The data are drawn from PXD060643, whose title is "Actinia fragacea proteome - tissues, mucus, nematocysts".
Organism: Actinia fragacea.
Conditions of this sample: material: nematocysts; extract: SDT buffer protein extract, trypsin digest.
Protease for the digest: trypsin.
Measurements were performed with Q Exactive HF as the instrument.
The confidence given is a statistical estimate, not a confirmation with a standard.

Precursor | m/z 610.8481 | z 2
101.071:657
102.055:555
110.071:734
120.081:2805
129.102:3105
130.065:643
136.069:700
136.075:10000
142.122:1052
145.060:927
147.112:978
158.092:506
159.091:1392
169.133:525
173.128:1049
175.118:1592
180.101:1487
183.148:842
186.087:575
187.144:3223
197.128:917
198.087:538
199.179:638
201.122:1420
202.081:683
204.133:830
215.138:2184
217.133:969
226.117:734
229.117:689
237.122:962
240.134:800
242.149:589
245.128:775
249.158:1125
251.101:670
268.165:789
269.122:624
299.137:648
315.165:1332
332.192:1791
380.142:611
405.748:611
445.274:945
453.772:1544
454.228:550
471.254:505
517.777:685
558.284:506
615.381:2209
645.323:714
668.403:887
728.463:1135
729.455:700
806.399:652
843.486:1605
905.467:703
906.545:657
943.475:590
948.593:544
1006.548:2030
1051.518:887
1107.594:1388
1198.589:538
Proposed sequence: ITYDLGLIQGK (99%)
Modifications: none; Elemental formula: C56H93N13O17; Bond coverage: 9 of 10; Order not shown by the fragments: G6-L7
Annotation: imm(Q) 101.071; y1-H2O 129.102; imm(Y) 136.075; y1 147.112; int. QG-CO 158.092; int. QG 186.087; a2 187.144; b2-H2O 197.128; int. DL-CO 201.122; y2 204.133; b2 215.138; int. DL 229.117; int. IQ 242.149; y3-NH3 315.165; y3 332.192; int. TYD 380.142; y4 445.274; y6 615.381; b6-H2O 645.323; y7 728.463; y8 843.486; y9 1006.548; y10 1107.594